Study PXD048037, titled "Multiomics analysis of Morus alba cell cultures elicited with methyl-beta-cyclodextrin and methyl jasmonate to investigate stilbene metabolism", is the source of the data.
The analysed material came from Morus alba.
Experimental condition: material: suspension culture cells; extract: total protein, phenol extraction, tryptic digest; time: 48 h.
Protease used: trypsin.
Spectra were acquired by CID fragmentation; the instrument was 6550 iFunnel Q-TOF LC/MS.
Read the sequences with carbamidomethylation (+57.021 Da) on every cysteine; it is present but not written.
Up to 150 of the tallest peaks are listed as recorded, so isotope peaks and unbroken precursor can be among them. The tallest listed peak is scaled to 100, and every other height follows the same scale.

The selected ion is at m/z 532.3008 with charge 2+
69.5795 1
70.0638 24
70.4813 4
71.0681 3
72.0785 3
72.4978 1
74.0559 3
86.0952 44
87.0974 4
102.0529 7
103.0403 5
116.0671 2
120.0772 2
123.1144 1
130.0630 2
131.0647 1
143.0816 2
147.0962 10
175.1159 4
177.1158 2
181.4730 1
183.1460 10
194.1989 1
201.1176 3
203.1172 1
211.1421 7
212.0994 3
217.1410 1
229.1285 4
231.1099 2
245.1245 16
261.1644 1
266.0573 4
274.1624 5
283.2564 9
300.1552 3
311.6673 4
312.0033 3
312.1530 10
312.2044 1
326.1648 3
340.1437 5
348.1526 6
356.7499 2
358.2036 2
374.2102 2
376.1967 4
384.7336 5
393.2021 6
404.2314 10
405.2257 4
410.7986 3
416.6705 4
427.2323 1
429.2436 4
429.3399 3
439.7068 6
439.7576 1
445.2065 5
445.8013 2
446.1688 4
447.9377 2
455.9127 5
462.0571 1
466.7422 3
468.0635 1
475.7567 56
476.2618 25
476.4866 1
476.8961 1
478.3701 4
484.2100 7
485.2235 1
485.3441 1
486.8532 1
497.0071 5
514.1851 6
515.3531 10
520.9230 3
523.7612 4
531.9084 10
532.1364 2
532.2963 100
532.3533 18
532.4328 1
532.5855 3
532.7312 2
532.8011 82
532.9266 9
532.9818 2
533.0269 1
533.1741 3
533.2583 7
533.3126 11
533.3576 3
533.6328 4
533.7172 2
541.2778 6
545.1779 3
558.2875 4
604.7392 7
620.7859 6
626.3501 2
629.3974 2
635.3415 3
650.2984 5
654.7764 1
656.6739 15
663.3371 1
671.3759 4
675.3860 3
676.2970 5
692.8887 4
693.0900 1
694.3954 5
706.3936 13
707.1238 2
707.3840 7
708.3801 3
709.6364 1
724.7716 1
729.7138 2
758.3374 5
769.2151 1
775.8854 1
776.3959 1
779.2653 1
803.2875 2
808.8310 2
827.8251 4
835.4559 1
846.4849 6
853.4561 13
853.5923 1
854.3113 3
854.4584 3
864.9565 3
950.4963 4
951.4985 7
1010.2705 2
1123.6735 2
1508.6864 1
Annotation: y_1 +R 175.12 | y_5 635.34 | y_6 +A 706.39 | y_7 +F 853.46 | y_7++ 427.23 | y_8 +P 950.50 | y_8++ 475.76 | b_2 +IP 211.14 | b_3 +F 358.20 | b_4 +A 429.24 | b_5 +E 558.29 | b_6 +L 671.38 | y_2-NH3 229.13 | y_3-NH3 376.20 | y_8-H2O++ 466.74 | a_2 183.15 | prec++ 532.30 | internal FAE 348.15 | internal PFAE 445.21 | imm P 70.06 | imm L/I 86.10 | imm E 102.05 | imm F 120.08 | imm P isotope 71.07 | imm L/I isotope 87.10 | y_8++ isotope 476.26 | y_7 isotope 854.46
Call: IPFAELFAR
Confidence in the match: high
PTMs: none; Formula: C52H78N12O12; Mass error: +0.8 ppm; Intensity explained: 42%; Cleavages seen: 7 of 8; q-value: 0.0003; Protein: mitochondrial processing peptidase (L484_021009, W9QID6); Protein positions: 478-486; Observed mass: 1062.587 Da; Residues whose order the peaks leave open: F7-A8